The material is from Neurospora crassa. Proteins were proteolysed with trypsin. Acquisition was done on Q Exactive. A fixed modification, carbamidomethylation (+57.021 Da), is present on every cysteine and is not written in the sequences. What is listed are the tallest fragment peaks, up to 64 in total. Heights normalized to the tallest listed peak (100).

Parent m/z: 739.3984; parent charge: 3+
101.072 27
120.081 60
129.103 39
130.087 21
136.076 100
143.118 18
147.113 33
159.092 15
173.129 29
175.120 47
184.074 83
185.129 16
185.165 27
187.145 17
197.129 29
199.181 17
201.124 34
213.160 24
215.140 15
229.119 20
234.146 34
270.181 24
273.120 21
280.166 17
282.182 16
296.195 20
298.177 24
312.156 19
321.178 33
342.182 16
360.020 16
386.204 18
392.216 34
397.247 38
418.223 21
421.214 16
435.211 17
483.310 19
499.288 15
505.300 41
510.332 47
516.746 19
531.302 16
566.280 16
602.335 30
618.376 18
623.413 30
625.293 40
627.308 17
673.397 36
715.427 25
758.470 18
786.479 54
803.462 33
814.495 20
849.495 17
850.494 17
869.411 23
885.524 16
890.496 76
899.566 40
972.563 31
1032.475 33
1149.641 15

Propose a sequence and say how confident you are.
VPGADANPFYVLSAVLALGWR - 0.99

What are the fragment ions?
F immonium at 120.08, Y immonium at 136.08, W immonium at 159.09, y1 at 175.12, b2 at 197.13, y3 at 418.22, y4 at 531.30, y5 at 602.34, b7 at 625.29, y6 at 715.43, y7 at 814.50, b9 at 869.41, y8 at 885.52, y9 at 972.56, b10 at 1032.48